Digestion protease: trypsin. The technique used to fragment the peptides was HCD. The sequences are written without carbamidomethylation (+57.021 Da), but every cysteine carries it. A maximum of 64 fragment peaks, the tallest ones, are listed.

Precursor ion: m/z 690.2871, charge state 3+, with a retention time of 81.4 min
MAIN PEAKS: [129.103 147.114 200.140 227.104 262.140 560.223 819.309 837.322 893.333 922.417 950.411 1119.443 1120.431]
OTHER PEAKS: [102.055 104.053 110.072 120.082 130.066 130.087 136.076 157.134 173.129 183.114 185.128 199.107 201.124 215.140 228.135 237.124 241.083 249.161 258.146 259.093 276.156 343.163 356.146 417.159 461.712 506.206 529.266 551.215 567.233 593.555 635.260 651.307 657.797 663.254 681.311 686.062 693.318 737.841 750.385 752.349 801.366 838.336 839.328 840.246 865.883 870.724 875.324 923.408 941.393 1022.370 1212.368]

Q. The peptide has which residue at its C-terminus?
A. K (lysine).

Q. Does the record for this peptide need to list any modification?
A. Negative.

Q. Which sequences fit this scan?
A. MERMDSSLPEEEEDEDK (very high, 99%)

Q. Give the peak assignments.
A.
  560.223 y9++
  950.411 b8
  1119.443 y9
  837.322 b7
  147.114 y1
  129.103 y1-H2O
  922.417 a8
  227.104 internal-PE
  893.333 y7
  819.309 b7-H2O
  262.140 y2
  102.055 Imm-E
  259.093 internal-EE
  1022.370 y8
  130.087 y1-NH3
  199.107 internal-PE-CO
  201.124 internal-SL
  635.260 y5
  173.129 internal-SL-CO
  241.083 internal-EE-H2O
  506.206 y4
  104.053 Imm-M
  663.254 b5
  875.324 y7-H2O
  551.215 y9-H2O++
  356.146 internal-PEE
  183.114 internal-SL-H2O

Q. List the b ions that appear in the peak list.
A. b5, b7 and b8.

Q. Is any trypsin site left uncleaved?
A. 1; cleavage was missed after R3.

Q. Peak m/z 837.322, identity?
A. Assignment for m/z 837.322: b7, i.e. the first 7 residues (MERMDSS), charge 1+.

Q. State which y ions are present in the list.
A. y1, y2, y4, y5, y7, y8 and y9.